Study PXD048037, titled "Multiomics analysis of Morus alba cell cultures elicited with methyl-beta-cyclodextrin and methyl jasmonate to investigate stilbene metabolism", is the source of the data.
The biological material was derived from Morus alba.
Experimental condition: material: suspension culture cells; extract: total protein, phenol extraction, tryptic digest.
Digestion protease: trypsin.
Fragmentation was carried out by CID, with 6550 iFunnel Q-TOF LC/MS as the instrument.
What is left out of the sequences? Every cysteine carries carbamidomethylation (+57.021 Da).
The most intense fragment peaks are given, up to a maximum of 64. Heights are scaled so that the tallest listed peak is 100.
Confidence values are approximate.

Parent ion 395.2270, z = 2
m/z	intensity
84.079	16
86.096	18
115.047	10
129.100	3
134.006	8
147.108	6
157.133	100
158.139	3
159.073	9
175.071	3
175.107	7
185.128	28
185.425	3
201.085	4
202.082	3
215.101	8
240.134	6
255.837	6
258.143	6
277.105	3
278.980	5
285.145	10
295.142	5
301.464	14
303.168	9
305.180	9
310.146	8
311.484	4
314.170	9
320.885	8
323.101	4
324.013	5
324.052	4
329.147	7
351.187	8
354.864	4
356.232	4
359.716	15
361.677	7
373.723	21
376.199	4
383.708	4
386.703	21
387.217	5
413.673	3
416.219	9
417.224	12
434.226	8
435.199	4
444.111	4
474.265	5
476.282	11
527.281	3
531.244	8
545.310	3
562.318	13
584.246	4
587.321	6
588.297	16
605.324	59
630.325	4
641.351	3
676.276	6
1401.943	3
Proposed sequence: AIEK[Carbamyl]SAK
Estimated probability: 80%
Peak assignments: y3 = 305.180, y4 = 476.282, y5 = 605.324, y5^2 = 303.168, b2 = 185.128, b3 = 314.170, y1-H2O = 129.100, y5-NH3 = 588.297, a2 = 157.133, Imm-K-NH3 = 84.079, Imm-L/I = 86.096